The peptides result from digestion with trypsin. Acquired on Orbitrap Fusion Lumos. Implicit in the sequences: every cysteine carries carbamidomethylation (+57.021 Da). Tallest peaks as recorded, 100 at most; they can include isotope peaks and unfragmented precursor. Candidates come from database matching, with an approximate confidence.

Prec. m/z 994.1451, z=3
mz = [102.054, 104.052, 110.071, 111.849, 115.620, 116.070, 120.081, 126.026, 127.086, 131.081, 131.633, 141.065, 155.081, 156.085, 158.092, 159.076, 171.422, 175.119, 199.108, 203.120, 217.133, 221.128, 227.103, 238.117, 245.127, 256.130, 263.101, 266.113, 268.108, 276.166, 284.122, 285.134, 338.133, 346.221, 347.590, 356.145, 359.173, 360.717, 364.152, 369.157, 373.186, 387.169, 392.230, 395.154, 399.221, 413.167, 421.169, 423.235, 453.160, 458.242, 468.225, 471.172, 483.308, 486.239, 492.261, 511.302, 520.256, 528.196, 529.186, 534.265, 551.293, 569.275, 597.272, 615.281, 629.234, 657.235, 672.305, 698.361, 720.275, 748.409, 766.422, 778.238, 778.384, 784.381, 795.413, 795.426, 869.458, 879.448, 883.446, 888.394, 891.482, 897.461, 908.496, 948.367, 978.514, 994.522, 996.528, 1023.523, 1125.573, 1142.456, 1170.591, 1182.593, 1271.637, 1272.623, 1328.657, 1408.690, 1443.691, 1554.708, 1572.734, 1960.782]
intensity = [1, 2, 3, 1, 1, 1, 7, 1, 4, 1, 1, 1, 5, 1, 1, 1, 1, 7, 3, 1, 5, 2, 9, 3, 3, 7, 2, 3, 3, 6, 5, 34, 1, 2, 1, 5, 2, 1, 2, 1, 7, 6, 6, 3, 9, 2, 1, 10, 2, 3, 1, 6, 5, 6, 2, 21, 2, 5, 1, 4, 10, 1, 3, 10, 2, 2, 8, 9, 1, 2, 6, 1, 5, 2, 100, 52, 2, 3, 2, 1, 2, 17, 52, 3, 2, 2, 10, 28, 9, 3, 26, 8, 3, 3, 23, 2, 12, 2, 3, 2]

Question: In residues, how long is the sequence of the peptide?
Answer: 26 residues.

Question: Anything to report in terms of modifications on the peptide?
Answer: No, there is none to report.

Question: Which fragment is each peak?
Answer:
  175.119 y1
  276.166 y2
  423.235 y3
  551.293 y4
  698.361 y5
  795.413 y6
  908.496 y7
  1023.523 y8
  1170.591 y9
  1271.637 y10
  1328.657 y11
  1443.691 y12
  1572.734 y13
  285.134 b2
  511.302 b4
  766.422 b7
  897.461 b8
  996.528 b9
  1125.573 b10
  1182.593 b11
  1408.690 b13
  158.092 y1-NH3
  534.265 y4-NH3
  778.384 y6-NH3
  1554.708 y13-H2O
  748.409 b7-H2O
  879.448 b8-H2O
  978.514 b9-H2O
  483.308 a4
  127.086 int. PG-CO
  131.081 int. GT-CO
  141.065 int. GT-H2O
  155.081 int. PG
  159.076 int. GT
  199.108 int. PE-CO
  217.133 int. PF-CO
  227.103 int. PE
  238.117 int. PGT-H2O
  245.127 int. PF
  256.130 int. PGT
  263.101 int. FD
  266.113 int. EGP-H2O
  284.122 int. EGP
  338.133 int. PEE-H2O
  356.145 int. PEE
  364.152 int. TFD
  373.186 int. PFQ
  387.169 int. PGTM
  413.167 int. EGPE
  421.169 int. DGTF
  471.172 int. PEED
  486.239 int. PGTMV
  520.256 int. PFQF
  528.196 int. PEEDG
  615.281 int. PGTMVE
  102.054 immonium E
  104.052 immonium M
  110.071 immonium H
  120.081 immonium F
  156.085 int. PG isotope

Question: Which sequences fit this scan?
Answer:
* FHLLPGTMVEGPEEDGTFDLPFQFTR [0.99]

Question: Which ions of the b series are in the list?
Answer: b2, b4, b7, b8, b9, b10, b11 and b13.

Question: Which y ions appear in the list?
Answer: y1, y2, y3, y4, y5, y6, y7, y8, y9, y10, y11, y12 and y13.